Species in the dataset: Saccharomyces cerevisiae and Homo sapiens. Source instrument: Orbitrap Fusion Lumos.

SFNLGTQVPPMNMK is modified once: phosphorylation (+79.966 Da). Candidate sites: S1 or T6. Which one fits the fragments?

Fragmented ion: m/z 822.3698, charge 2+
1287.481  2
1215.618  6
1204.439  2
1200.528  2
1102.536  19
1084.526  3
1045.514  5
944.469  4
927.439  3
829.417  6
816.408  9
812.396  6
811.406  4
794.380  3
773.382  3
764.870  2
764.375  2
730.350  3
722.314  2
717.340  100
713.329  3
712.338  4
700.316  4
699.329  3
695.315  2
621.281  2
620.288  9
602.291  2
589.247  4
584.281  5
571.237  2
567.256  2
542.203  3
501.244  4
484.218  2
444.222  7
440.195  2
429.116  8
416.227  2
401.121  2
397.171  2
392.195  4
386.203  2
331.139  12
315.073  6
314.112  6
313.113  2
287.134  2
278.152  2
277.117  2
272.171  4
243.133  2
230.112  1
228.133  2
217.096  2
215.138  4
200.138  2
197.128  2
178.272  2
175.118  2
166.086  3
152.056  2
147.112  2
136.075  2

Judged by b3 at 429.116, y10 at 1102.536 and y11 at 1215.618, the fit is to S1 and not to T6. The site turns out to be S1: S[Phospho]FNLGTQVPPMNMK.

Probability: 99%
Fragment ions:
147.112 → y1
197.128 → internal VP
200.138 → internal NL-CO
217.096 → b2-H3PO4
228.133 → internal NL
230.112 → internal TQ
278.152 → y2
287.134 → internal GTQ
315.073 → b2
331.139 → b3-H3PO4
386.203 → internal NLGT
392.195 → y3
401.121 → a3
429.116 → b3
440.195 → internal PPMN
444.222 → b4-H3PO4
501.244 → b5-H3PO4
542.203 → b4
571.237 → internal PPMNM
602.291 → b6-H3PO4
620.288 → y5
621.281 → y5+i
700.316 → y6-NH3
717.340 → y6
730.350 → b7-H3PO4
773.382 → prec-H3PO4²⁺
816.408 → y7
829.417 → b8-H3PO4
927.439 → y8-NH3
944.469 → y8
1045.514 → y9
1084.526 → y10-H2O
1102.536 → y10
1215.618 → y11